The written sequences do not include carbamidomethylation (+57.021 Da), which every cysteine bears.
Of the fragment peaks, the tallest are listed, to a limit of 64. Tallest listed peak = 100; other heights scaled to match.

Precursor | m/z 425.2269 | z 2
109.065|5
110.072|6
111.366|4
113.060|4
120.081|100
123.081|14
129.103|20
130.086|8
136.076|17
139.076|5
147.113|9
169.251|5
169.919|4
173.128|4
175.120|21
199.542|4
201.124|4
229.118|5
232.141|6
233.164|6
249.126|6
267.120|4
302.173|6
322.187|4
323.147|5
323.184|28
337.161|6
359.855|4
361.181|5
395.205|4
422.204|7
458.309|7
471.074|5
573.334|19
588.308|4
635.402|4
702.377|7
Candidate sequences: {"FEDLIGR": "firm"}
Calculated mass: 848.4392 Da
Precursor mass error: +0.0 ppm
Matched intensity: 46%
Protein: Glutamate synthase subunit alpha (PTTT1_LOCUS3076, A0A8J9RYG8)
Protein positions: 180-186
Species: Phaeodactylum tricornutum
Fragment annotation:
  175.12 y1
  232.14 y2
  458.31 y4
  573.33 y5
  702.38 y6
  249.13 a2
  201.12 internal-DL-CO
  229.12 internal-DL
  120.08 Imm-F

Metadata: Sample origin: Phaeodactylum tricornutum. Experimental condition: strain: Pt1 CCMP2561; material: cells; time: 7 days. Proteolytic enzyme: trypsin. Fragmentation was carried out by HCD, with Q Exactive HF as the instrument.